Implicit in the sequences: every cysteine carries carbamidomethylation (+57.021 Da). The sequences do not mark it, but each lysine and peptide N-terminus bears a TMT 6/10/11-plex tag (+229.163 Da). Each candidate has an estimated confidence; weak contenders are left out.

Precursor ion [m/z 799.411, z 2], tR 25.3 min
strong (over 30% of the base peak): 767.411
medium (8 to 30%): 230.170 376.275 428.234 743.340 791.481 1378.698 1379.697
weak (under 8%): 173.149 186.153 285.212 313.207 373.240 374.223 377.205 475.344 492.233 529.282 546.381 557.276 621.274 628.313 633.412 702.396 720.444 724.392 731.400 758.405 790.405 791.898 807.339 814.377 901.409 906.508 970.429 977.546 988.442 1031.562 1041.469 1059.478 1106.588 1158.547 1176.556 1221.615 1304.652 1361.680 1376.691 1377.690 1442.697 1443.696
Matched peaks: 230.170 -> cleaved tag | 376.275 -> y1 | 377.205 -> b1 | 428.234 -> b2-CH4SO | 475.344 -> y2 | 492.233 -> b2 | 546.381 -> y3 | 557.276 -> b3-CH4SO | 621.274 -> b3 | 628.313 -> b4-CH4SO | 633.412 -> y4 | 720.444 -> y5 | 743.340 -> b5-CH4SO | 767.411 -> prec-CH4SO++ | 790.405 -> prec-H2O++ | 791.481 -> y6 | 807.339 -> b5 | 814.377 -> b6-CH4SO | 901.409 -> b7-CH4SO | 906.508 -> y7 | 977.546 -> y8 | 988.442 -> b8-CH4SO | 1059.478 -> b9-CH4SO | 1106.588 -> y9 | 1158.547 -> b10-CH4SO | 1221.615 -> y10
Peptide: M[Oxidation]DEADASSAVK (0.99)
Modified residues: oxidation on M1
Monoisotopic mass: 1596.8071 Da
Protein: TAR DNA-binding protein 43 (Tardbp, A0A8I6GLU8)
Protein positions: 85-95
Protein's organism: Rattus norvegicus
Measured neutral mass: 1596.807 Da
Residues whose order the peaks leave open: none

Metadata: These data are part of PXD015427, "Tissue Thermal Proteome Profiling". Organism of origin: Rattus norvegicus. Cleavage enzyme: trypsin. Data were collected with HCD fragmentation on Q Exactive.